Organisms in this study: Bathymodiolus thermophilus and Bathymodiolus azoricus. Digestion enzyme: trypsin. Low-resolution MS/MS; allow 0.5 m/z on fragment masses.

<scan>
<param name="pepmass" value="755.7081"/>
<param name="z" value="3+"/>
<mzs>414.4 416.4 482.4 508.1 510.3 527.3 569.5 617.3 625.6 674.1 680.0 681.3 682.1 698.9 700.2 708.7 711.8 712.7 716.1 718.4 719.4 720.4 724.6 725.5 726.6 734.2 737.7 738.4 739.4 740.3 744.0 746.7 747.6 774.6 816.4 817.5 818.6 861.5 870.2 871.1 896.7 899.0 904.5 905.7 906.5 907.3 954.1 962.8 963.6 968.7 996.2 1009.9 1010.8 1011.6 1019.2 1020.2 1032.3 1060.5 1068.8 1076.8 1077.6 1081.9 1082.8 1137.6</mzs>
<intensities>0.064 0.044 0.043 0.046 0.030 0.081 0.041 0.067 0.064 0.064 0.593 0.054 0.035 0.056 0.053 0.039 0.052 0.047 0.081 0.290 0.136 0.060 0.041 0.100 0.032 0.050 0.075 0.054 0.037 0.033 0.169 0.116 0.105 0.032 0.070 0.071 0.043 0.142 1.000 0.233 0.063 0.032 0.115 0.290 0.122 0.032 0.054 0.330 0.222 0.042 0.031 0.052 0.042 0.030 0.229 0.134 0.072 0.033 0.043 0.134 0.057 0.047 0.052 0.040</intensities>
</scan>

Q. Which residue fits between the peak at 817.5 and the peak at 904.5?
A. Gap of 87.0 observed, consistent with residue mass 87.0 for serine (S).

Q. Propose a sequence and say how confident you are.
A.
1) IDLNAPEEHTLQSVTFEHGK	near certain, 99%

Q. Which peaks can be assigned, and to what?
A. 870.2 y15^2 | 680.0 y18^3 | 962.8 y17^2 | 718.4 y6 | 905.7 y16^2 | 1019.2 y18^2 | 719.4 y6 13C | 1076.8 y19^2 | 904.5 y8 | 527.3 b5 | 716.1 b13-H2O^2 | 817.5 y7 | 818.6 y7 13C | 774.6 b14^2

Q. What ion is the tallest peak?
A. The signal at m/z 870.2 corresponds to y15^2, namely the last 15 residues (PEEHTLQSVTFEHGK), charge 2+.

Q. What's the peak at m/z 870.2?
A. m/z 870.2 is labelled y15^2, which refers to the last 15 residues (PEEHTLQSVTFEHGK), charge 2+.

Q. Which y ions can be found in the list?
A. y6, y7, y8, y15, y16, y17, y18 and y19.

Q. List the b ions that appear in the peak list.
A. b5 and b14.